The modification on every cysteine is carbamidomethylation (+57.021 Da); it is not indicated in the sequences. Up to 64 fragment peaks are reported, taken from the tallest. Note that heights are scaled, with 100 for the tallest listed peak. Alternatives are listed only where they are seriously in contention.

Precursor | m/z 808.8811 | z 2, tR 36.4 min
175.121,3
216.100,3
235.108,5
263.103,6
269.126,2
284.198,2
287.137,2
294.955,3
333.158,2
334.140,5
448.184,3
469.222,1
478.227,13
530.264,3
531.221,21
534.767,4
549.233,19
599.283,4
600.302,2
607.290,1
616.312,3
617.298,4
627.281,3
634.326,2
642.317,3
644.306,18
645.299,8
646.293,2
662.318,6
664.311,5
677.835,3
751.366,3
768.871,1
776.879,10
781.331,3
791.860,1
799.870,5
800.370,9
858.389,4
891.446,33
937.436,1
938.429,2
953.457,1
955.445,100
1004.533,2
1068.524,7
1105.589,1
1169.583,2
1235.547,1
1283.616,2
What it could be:
1. DFANTIPGHGGIM(+15.99)DR: secure
Mods: oxidation on M13; Formula: C68H105N21O23S; Backbone bonds with an ion: 10 of 14; Observed mass: 1615.748 Da
Marked peaks:
175.121,3 y(1)
216.100,3 internal NT
235.108,5 a(2)
263.103,6 b(2)
269.126,2 internal ANT-H2O
284.198,2 ?
287.137,2 internal ANT
294.955,3 ?
333.158,2 internal FAN
334.140,5 b(3)
448.184,3 b(4)
469.222,1 y(9)-H2O(2+)
478.227,13 y(9)(2+)
530.264,3 ?
531.221,21 b(5)-H2O
534.767,4 y(10)(2+)
549.233,19 b(5)
599.283,4 ?
600.302,2 ?
607.290,1 y(5)
616.312,3 ?
617.298,4 ?
627.281,3 ?
634.326,2 a(6)
642.317,3 y(12)(2+)
644.306,18 b(6)-H2O
645.299,8 b(6)-NH3
646.293,2 y(6)-H2O
662.318,6 b(6)
664.311,5 y(6)
677.835,3 y(13)(2+)
751.366,3 y(14)(2+)
768.871,1 ?
776.879,10 precursor-CH4SO(2+)
781.331,3 ?
791.860,1 ?
799.870,5 precursor-H2O(2+)
800.370,9 precursor-NH3(2+)
858.389,4 y(8)
891.446,33 y(9)-CH4SO
937.436,1 y(9)-H2O
938.429,2 y(9)-NH3
953.457,1 b(9)
955.445,100 y(9)
1004.533,2 y(10)-CH4SO
1068.524,7 y(10)
1105.589,1 ?
1169.583,2 y(11)
1235.547,1 ?
1283.616,2 y(12)

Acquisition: The sample under study is from Homo sapiens. Enzymatic digestion was performed using trypsin. The method of fragmentation was HCD.